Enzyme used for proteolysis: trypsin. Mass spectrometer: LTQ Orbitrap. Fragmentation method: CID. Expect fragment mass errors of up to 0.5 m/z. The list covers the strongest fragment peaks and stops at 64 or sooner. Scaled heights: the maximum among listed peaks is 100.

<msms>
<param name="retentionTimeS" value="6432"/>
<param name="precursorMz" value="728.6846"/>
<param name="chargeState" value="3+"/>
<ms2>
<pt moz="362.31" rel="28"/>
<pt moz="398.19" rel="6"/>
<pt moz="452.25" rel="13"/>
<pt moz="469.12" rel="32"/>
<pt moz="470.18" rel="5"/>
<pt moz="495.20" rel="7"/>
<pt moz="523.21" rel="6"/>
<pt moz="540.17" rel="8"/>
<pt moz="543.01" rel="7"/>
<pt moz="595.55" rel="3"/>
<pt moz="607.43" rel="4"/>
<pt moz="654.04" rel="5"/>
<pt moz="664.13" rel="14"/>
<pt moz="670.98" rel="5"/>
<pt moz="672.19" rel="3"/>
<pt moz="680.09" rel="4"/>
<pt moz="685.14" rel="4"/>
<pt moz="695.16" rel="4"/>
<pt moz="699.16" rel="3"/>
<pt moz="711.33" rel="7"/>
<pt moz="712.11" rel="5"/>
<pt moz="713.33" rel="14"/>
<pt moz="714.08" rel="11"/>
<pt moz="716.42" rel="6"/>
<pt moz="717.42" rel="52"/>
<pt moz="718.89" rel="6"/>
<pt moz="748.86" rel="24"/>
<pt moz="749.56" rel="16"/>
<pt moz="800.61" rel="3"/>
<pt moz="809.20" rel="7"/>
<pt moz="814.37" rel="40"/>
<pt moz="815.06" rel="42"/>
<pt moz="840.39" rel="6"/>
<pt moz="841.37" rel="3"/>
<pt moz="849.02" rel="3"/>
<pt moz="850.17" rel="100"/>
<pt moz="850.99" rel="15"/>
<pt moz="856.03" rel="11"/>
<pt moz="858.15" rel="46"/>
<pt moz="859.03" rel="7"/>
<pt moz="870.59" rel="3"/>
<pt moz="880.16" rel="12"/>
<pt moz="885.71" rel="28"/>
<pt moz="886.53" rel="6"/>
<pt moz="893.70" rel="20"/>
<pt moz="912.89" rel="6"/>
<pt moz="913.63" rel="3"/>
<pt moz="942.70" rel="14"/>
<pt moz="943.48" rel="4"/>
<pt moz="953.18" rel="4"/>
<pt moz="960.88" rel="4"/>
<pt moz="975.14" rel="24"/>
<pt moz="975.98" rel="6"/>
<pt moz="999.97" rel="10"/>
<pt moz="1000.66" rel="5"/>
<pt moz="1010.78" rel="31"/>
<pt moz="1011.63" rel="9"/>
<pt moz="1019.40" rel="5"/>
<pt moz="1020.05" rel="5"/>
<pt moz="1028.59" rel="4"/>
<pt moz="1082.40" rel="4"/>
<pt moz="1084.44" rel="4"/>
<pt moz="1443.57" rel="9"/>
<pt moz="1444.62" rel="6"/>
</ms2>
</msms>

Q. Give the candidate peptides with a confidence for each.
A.
1. QGDNAAMAVIEFVDRDAYAK (confidence 99%)

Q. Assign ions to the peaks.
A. [(452.25, "y4"), (362.31, "y6^2+"), (1084.44, "y9"), (607.43, "y10^2+"), (664.13, "y11^2+"), (713.33, "y12^2+"), (748.86, "y13^2+"), (814.37, "y14^2+"), (850.17, "y15^2+"), (885.71, "y16^2+"), (942.70, "y17^2+"), (999.97, "y18^2+"), (1028.59, "y19^2+"), (398.19, "b4-NH3"), (540.17, "b6-NH3"), (840.39, "b9-H2O"), (1443.57, "b14-H2O"), (893.70, "b17-H2O^2+"), (975.14, "b18-H2O^2+"), (1010.78, "b19-H2O^2+"), (469.12, "b5-NH3 or y8^2+"), (858.15, "b9 or b16-H2O^2+"), (1444.62, "b14-H2O M+1")]

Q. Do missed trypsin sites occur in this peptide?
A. The enzyme failed to cut after R15, giving a count of 1.

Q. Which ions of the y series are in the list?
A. y4, y6, y9, y10, y11, y12, y13, y14, y15, y16, y17, y18 and y19.

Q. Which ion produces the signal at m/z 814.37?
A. Peak at m/z 814.37, assigned y14^2+: the last 14 residues (MAVIEFVDRDAYAK), charge 2+.

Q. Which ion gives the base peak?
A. m/z 850.17 is labelled y15^2+, which refers to the last 15 residues (AMAVIEFVDRDAYAK), charge 2+.